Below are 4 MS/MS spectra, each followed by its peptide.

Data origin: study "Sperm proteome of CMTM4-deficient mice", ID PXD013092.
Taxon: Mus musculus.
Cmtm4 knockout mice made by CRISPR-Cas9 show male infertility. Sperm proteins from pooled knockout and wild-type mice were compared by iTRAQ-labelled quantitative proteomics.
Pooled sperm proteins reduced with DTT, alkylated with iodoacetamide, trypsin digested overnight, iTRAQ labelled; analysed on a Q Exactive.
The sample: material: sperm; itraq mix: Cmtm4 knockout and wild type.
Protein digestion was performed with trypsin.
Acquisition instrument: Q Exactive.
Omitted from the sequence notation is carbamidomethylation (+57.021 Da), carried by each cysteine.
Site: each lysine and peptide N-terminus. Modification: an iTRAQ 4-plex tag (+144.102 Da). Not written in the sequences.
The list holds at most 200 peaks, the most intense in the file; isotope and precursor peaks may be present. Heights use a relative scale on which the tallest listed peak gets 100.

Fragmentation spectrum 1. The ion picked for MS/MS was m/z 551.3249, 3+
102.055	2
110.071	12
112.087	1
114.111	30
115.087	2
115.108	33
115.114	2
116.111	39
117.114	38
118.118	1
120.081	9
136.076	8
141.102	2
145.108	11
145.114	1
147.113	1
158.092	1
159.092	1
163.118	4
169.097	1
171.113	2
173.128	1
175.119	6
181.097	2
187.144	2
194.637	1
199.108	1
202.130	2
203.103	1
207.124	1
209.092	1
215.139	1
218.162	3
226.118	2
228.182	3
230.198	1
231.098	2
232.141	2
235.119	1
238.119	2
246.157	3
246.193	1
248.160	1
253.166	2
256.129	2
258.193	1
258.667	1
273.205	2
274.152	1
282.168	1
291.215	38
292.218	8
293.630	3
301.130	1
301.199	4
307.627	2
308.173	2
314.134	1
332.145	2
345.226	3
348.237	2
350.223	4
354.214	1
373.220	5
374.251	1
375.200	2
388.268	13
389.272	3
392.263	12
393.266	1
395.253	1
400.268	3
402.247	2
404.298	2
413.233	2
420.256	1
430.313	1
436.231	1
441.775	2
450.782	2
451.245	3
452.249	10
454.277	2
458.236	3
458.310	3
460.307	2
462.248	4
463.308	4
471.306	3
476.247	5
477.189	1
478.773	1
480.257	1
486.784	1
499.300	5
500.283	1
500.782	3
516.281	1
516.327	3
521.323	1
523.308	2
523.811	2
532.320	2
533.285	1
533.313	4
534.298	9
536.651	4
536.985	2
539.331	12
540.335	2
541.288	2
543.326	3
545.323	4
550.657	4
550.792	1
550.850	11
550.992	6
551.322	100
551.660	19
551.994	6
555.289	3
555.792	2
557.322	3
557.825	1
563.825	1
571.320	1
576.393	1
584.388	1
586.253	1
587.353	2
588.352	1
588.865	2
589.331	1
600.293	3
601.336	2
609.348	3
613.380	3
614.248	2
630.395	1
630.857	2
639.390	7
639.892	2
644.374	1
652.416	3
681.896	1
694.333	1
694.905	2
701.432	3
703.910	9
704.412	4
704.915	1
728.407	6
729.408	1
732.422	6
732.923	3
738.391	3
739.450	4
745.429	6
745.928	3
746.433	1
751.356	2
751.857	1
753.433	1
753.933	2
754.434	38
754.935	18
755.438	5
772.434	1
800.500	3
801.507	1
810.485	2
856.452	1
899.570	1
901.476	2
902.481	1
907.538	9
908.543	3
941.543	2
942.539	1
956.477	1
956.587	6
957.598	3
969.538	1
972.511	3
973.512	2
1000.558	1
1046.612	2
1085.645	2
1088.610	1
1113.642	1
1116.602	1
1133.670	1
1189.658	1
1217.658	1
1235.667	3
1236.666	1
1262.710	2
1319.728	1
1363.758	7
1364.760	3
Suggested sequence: TETIRPASIFTK (secure, 99%)
Modified residues: only the fixed ones; Elemental formula: C69[13C]6H126N18[15N]2O21
Marked peaks: [(291.215, "y1 +K"), (392.263, "y2 +T"), (539.331, "y3 +F"), (652.416, "y4 +I"), (739.450, "y5 +S"), (810.485, "y6 +A"), (907.538, "y7 +P"), (454.277, "y7++"), (532.320, "y8++ +R"), (588.865, "y9++ +I"), (639.390, "y10++ +T"), (703.910, "y11++ +E"), (246.157, "b1 +T"), (375.200, "b2 +E"), (476.247, "b3 +T"), (589.331, "b4 +I"), (745.429, "b5 +R"), (373.220, "b5++"), (1000.558, "b8 +PAS"), (500.782, "b8++"), (1113.642, "b9 +I"), (557.322, "b9++"), (630.857, "b10++ +F"), (273.205, "y1-H2O"), (374.251, "y2-H2O"), (521.323, "y3-H2O"), (1046.612, "y8-NH3"), (523.811, "y8-NH3++"), (694.905, "y11-H2O++"), (458.236, "b3-H2O"), (571.320, "b4-H2O"), (728.407, "b5-NH3"), (413.233, "b6-NH3++"), (218.162, "a1"), (1085.645, "a9"), (545.323, "prec-H2O+++"), (551.322, "prec+++"), (238.119, "int. PAS-H2O"), (256.129, "int. PAS"), (500.283, "int. ETIR"), (516.281, "int. PASIF"), (102.055, "imm. E"), (112.087, "imm. R-NH3"), (120.081, "imm. F"), (145.108, "whole tag"), (114.111, "tag reporter"), (115.108, "tag reporter"), (115.114, "tag reporter"), (116.111, "tag reporter"), (117.114, "tag reporter"), (118.118, "tag reporter 13C"), (292.218, "y1 13C"), (393.266, "y2 13C"), (540.335, "y3 13C"), (551.660, "prec+++ 13C"), (551.994, "prec+++ 13C2"), (557.825, "b9++ 13C"), (639.892, "y10++ 13C"), (704.412, "y11++ 13C"), (704.915, "y11++ 13C2"), (729.408, "b5-NH3 13C"), (746.433, "b5 13C"), (908.543, "y7 13C")]

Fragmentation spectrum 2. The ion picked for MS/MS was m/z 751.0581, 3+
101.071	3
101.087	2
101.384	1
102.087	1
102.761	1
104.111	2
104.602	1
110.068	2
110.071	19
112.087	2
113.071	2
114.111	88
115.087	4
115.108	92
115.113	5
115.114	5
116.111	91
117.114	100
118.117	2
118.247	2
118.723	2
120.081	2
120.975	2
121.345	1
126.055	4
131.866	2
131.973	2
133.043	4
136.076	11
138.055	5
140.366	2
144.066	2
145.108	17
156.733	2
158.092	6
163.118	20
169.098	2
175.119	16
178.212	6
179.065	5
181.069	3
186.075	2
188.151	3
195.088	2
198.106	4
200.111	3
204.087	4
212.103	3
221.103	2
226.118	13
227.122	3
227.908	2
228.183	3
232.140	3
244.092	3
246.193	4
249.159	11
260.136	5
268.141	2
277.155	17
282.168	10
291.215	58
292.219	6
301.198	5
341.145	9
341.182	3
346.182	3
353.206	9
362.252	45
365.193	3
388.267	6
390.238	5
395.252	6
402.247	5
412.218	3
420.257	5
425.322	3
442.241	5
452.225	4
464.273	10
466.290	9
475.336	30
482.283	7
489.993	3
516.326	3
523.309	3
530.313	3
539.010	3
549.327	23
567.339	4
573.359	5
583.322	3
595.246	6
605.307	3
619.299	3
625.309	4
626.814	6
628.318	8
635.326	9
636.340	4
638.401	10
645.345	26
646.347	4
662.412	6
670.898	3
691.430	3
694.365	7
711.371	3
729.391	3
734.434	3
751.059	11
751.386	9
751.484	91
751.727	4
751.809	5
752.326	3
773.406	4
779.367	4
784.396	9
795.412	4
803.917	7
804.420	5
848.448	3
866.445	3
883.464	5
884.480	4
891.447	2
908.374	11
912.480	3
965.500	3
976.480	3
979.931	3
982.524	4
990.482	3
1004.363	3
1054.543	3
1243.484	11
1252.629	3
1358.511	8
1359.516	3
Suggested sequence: RTQDQRPQDVVSNYEK (secure, 99%)
Modified residues: only the fixed ones; Elemental formula: C89[13C]6H155N29[15N]2O32
Marked peaks: [(291.215, "y1 +K"), (420.257, "y2 +E"), (583.322, "y3 +Y"), (784.396, "y5 +SN"), (883.464, "y6 +V"), (442.241, "y6++"), (982.524, "y7 +V"), (803.917, "y12++"), (530.313, "b3 +RTQ"), (645.345, "b4 +D"), (773.406, "b5 +Q"), (635.326, "b9++"), (402.247, "y2-H2O"), (866.445, "y6-NH3"), (965.500, "y7-NH3"), (795.412, "y12-NH3++"), (628.318, "b4-NH3"), (912.480, "b6-NH3"), (1252.629, "b9-NH3"), (626.814, "b9-NH3++"), (751.059, "prec+++"), (341.145, "int. PQD"), (101.071, "imm. Q"), (112.087, "imm. R-NH3"), (136.076, "imm. Y"), (145.108, "whole tag"), (114.111, "tag reporter"), (115.108, "tag reporter"), (115.113, "tag reporter"), (115.114, "tag reporter"), (116.111, "tag reporter"), (117.114, "tag reporter"), (118.117, "tag reporter 13C"), (292.219, "y1 13C"), (646.347, "b4 13C"), (804.420, "y12++ 13C")]

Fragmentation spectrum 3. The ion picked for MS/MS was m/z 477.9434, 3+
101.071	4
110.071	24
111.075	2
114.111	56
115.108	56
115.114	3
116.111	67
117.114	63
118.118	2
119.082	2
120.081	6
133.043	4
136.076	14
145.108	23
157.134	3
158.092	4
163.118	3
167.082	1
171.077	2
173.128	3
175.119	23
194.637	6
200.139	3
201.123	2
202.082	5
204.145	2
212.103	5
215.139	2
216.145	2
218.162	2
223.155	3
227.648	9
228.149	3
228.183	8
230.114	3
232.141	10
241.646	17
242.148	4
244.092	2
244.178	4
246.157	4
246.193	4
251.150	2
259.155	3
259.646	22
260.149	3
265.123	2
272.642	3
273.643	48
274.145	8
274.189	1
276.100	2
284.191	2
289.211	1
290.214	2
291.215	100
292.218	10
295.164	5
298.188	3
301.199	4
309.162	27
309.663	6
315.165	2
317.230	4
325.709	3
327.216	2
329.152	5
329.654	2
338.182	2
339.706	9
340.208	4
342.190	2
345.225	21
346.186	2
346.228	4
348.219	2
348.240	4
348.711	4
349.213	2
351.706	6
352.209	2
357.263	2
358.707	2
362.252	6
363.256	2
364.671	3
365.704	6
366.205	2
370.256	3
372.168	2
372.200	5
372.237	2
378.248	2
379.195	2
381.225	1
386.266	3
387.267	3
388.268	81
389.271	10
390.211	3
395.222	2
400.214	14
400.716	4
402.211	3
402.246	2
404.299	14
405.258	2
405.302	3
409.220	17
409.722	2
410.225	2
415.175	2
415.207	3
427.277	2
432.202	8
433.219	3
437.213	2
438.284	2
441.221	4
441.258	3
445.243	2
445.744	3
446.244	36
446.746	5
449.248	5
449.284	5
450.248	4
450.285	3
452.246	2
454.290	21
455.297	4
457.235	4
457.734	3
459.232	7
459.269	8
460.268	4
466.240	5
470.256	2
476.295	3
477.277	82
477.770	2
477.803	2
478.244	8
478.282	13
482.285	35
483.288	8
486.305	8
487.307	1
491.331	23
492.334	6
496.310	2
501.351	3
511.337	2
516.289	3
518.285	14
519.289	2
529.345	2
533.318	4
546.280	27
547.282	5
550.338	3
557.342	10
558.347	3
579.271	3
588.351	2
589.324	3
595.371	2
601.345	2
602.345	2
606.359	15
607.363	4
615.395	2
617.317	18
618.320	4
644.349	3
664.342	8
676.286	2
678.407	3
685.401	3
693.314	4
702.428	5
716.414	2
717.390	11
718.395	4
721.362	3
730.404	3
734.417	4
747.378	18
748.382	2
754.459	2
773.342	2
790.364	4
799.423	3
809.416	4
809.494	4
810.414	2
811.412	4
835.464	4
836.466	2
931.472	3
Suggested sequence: TYHALSNLPK (secure, 99%)
Modified residues: only the fixed ones; Elemental formula: C60[13C]6H106N16[15N]2O17
Marked peaks: [(291.215, "y1 +K"), (388.268, "y2 +P"), (194.637, "y2++"), (501.351, "y3 +L"), (615.395, "y4 +N"), (702.428, "y5 +S"), (246.157, "b1 +T"), (409.220, "b2 +Y"), (546.280, "b3 +H"), (273.643, "b3++"), (617.317, "b4 +A"), (309.162, "b4++"), (730.404, "b5 +L"), (365.704, "b5++"), (931.472, "b7 +SN"), (466.240, "b7++"), (274.189, "y1-NH3"), (370.256, "y2-H2O"), (685.401, "y5-NH3"), (799.423, "b6-H2O"), (400.214, "b6-H2O++"), (457.235, "b7-H2O++"), (218.162, "a1"), (381.225, "a2"), (518.285, "a3"), (589.324, "a4"), (716.414, "prec++"), (173.128, "int. LS-CO"), (201.123, "int. LS"), (202.082, "int. SN"), (315.165, "int. LSN"), (372.168, "int. YHA"), (110.071, "imm. H"), (136.076, "imm. Y"), (145.108, "whole tag"), (114.111, "tag reporter"), (115.108, "tag reporter"), (115.114, "tag reporter"), (116.111, "tag reporter"), (117.114, "tag reporter"), (111.075, "imm. H 13C"), (118.118, "tag reporter 13C"), (274.145, "b3++ 13C"), (292.218, "y1 13C"), (309.663, "b4++ 13C"), (366.205, "b5++ 13C"), (389.271, "y2 13C"), (400.716, "b6-H2O++ 13C"), (410.225, "b2 13C"), (457.734, "b7-H2O++ 13C"), (519.289, "a3 13C"), (547.282, "b3 13C"), (618.320, "b4 13C")]

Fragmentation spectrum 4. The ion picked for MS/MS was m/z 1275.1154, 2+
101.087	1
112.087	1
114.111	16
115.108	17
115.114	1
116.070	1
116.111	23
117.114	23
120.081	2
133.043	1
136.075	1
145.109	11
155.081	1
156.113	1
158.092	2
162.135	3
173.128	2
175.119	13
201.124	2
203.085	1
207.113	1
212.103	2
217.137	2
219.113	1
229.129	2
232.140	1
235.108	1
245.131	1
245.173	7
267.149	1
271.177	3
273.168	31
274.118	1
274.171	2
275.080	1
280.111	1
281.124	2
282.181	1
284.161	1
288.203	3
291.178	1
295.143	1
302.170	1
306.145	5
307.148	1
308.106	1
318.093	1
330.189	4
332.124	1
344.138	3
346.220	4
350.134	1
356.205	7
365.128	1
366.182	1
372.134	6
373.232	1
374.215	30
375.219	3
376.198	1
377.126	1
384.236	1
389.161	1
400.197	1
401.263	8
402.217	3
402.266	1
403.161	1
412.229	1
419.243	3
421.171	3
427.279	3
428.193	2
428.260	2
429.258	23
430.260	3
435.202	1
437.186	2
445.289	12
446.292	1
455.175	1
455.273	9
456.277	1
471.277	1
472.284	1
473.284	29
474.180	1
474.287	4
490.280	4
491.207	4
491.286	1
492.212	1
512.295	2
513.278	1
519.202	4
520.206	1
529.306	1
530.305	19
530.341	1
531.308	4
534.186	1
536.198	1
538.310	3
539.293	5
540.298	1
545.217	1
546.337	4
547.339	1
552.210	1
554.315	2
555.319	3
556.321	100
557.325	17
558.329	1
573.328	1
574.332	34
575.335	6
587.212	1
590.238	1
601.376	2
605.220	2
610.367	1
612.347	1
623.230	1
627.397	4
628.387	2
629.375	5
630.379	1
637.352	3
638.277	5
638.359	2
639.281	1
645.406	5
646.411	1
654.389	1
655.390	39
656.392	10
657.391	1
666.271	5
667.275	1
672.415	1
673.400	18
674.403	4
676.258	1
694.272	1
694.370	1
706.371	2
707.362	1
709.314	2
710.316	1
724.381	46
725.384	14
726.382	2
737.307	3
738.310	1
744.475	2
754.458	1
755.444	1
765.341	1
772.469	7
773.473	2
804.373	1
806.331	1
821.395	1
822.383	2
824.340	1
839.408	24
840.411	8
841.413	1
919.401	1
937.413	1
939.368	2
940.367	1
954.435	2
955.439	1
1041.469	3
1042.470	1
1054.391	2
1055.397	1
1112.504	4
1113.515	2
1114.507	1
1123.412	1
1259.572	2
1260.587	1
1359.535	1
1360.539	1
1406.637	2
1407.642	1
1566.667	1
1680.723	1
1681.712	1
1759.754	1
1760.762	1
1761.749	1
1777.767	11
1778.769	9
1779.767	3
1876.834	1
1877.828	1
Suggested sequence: QTVTVVPGGCFFASDDSFAMIR (secure, 99%)
Modified residues: only the fixed ones; Elemental formula: C110[13C]3H173N28[15N]O34S2
Marked peaks: [(175.119, "y1 +R"), (288.203, "y2 +I"), (419.243, "y3 +M"), (490.280, "y4 +A"), (637.352, "y5 +F"), (724.381, "y6 +S"), (839.408, "y7 +D"), (954.435, "y8 +D"), (1041.469, "y9 +S"), (1112.504, "y10 +A"), (1259.572, "y11 +F"), (1406.637, "y12 +F"), (1566.667, "y13 +C"), (1680.723, "y15 +GG"), (1777.767, "y16 +P"), (1876.834, "y17 +V"), (273.168, "b1 +Q"), (374.215, "b2 +T"), (473.284, "b3 +V"), (574.332, "b4 +T"), (673.400, "b5 +V"), (772.469, "b6 +V"), (158.092, "y1-NH3"), (271.177, "y2-NH3"), (402.217, "y3-NH3"), (706.371, "y6-H2O"), (821.395, "y7-H2O"), (822.383, "y7-NH3"), (937.413, "y8-NH3"), (1759.754, "y16-H2O"), (356.205, "b2-H2O"), (455.273, "b3-H2O"), (556.321, "b4-H2O"), (655.390, "b5-H2O"), (754.458, "b6-H2O"), (755.444, "b6-NH3"), (245.173, "a1"), (346.220, "a2"), (445.289, "a3"), (546.337, "a4"), (645.406, "a5"), (744.475, "a6"), (155.081, "int. PG"), (173.128, "int. TV-CO"), (201.124, "int. TV"), (203.085, "int. AM"), (207.113, "int. SF-CO"), (212.103, "int. PGG"), (217.137, "int. MI-CO"), (219.113, "int. FA"), (235.108, "int. SF"), (245.131, "int. MI"), (267.149, "int. FF-CO"), (275.080, "int. GGC"), (280.111, "int. CF-CO"), (284.161, "int. TVT-H2O"), (295.143, "int. FF"), (302.170, "int. TVT"), (306.145, "int. FAS"), (308.106, "int. CF"), (318.093, "int. SDD"), (332.124, "int. DSF-H2O"), (350.134, "int. DSF"), (365.128, "int. GCF"), (366.182, "int. FFA"), (372.134, "int. PGGC"), (421.171, "int. FASD"), (437.186, "int. SFAM"), (455.175, "int. CFF"), (519.202, "int. PGGCF"), (666.271, "int. PGGCFF"), (112.087, "imm. R-NH3"), (120.081, "imm. F"), (133.043, "imm. C(cam)"), (145.109, "whole tag"), (114.111, "tag reporter"), (115.108, "tag reporter"), (115.114, "tag reporter"), (116.111, "tag reporter"), (117.114, "tag reporter"), (274.171, "b1 13C"), (307.148, "int. FAS 13C"), (375.219, "b2 13C"), (446.292, "a3 13C"), (456.277, "b3-H2O 13C"), (474.287, "b3 13C"), (491.286, "y4 13C"), (520.206, "int. PGGCF 13C"), (547.339, "a4 13C"), (557.325, "b4-H2O 13C"), (558.329, "b4-H2O 13C2"), (575.335, "b4 13C"), (638.359, "y5 13C"), (646.411, "a5 13C"), (656.392, "b5-H2O 13C"), (657.391, "b5-H2O 13C2"), (667.275, "int. PGGCFF 13C"), (674.403, "b5 13C"), (725.384, "y6 13C"), (726.382, "y6 13C2"), (773.473, "b6 13C"), (840.411, "y7 13C"), (841.413, "y7 13C2"), (955.439, "y8 13C"), (1042.470, "y9 13C"), (1113.515, "y10 13C"), (1407.642, "y12 13C"), (1681.712, "y15 13C"), (1760.762, "y16-H2O 13C"), (1778.769, "y16 13C"), (1779.767, "y16 13C2"), (1877.828, "y17 13C")]